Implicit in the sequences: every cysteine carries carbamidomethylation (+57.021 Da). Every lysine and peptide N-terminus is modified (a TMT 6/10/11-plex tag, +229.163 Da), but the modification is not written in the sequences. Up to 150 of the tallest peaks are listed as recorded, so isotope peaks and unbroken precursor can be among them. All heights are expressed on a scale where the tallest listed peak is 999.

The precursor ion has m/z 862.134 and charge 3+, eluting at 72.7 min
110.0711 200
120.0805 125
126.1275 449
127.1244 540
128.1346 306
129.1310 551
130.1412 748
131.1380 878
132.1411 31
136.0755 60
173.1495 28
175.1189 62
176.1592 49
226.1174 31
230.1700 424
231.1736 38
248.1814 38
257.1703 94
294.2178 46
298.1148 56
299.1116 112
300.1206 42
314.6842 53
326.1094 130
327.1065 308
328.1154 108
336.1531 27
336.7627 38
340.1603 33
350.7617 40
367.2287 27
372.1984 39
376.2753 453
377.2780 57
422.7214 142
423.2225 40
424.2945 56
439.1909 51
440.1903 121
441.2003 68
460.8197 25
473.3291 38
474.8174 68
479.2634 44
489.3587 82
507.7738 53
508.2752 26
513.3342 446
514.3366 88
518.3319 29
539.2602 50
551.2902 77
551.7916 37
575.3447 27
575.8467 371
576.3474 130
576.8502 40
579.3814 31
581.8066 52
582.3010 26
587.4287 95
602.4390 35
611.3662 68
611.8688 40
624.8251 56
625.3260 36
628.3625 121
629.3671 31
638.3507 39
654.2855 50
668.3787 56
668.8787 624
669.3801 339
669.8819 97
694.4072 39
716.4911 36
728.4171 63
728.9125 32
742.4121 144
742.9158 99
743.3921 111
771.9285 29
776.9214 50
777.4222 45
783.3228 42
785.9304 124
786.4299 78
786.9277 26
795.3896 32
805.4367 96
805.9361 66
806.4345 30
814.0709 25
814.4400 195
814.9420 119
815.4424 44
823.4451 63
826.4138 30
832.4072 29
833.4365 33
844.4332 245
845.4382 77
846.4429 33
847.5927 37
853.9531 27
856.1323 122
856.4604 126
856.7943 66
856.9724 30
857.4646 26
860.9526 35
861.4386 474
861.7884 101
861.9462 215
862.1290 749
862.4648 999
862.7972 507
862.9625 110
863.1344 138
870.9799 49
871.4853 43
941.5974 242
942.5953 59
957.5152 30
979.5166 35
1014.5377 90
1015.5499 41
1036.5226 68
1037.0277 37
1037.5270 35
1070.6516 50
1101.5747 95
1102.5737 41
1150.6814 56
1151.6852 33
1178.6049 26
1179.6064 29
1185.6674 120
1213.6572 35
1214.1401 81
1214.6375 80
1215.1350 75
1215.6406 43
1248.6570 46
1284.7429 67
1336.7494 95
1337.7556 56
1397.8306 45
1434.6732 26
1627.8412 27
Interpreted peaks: 110.0711 imm. H; 120.0805 imm. F; 126.1275 reporter ion; 127.1244 reporter ion; 128.1346 reporter ion; 129.1310 reporter ion; 130.1412 reporter ion; 131.1380 reporter ion; 132.1411 reporter ion iso1; 230.1700 cleaved tag; 231.1736 cleaved tag iso1; 257.1703 y2 2+; 294.2178 b1 2+; 314.6842 y3 2+; 336.1531 int FTS; 350.7617 b2 2+; 372.1984 y4 2+; 376.2753 y1; 377.2780 y1 iso1; 422.7214 y5 2+; 423.2225 y5 2+ iso1; 424.2945 b3 2+; 474.8174 b4 2+; 479.2634 y6 2+; 507.7738 y7 2+; 508.2752 y7 2+ iso1; 513.3342 y2; 514.3366 y2 iso1; 518.3319 b5 2+; 551.2902 y8 2+; 551.7916 y8 2+ iso1; 575.8467 b6 2+; 576.3474 b6 2+ iso1; 576.8502 b6 2+ iso2; 587.4287 b1; 611.3662 b7 2+; 611.8688 b7 2+ iso1; 624.8251 y9 2+; 625.3260 y9 2+ iso1; 628.3625 y3; 629.3671 y3 iso1; 668.8787 b8 2+; 669.3801 b8 2+ iso1; 669.8819 b8 2+ iso2; 742.4121 b9 2+; 742.9158 b9 2+ iso1; 743.3921 y4; 776.9214 b10-H2O 2+; 777.4222 b10-H2O 2+ iso1; 785.9304 b10 2+; 786.4299 b10 2+ iso1; 786.9277 b10 2+ iso2; 805.4367 b11-H2O 2+; 805.9361 b11-H2O 2+ iso1; 806.4345 b11-H2O 2+ iso2; 814.4400 b11 2+; 814.9420 b11 2+ iso1; 815.4424 b11 2+ iso2; 844.4332 y5; 845.4382 y5 iso1; 846.4429 y5 iso2; 856.1323 prec-H2O 3+; 856.4604 prec-H2O 3+ iso1; 856.7943 prec-H2O 3+ iso2; 862.1290 prec 3+; 862.4648 prec 3+ iso1; 862.7972 prec 3+ iso2; 863.1344 prec 3+ iso3; 870.9799 b12 2+; 871.4853 b12 2+ iso1; 957.5152 y6; 1014.5377 y7; 1015.5499 y7 iso1; 1036.5226 b15 2+; 1037.0277 b15 2+ iso1; 1037.5270 b15 2+ iso2; 1101.5747 y8; 1102.5737 y8 iso1; 1150.6814 b6; 1151.6852 b6 iso1; 1336.7494 b8; 1337.7556 b8 iso1
Best candidate: KIFTSDADFSGITDDHK [99%]
Elemental formula: C107[13C]12H185N24[15N]3O36
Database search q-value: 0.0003
Measured neutral mass: 2583.380 Da
Order not shown by the fragments: none

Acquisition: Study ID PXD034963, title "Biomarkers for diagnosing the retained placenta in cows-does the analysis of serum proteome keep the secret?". Organism(s): Bos taurus. Recorded for this sample: material: serum; time: 12-24 h after calving; mixed groups: retained placenta and physiologic puerperium samples plus pooled internal standard. Digestion protease: trypsin. Run on Q Exactive.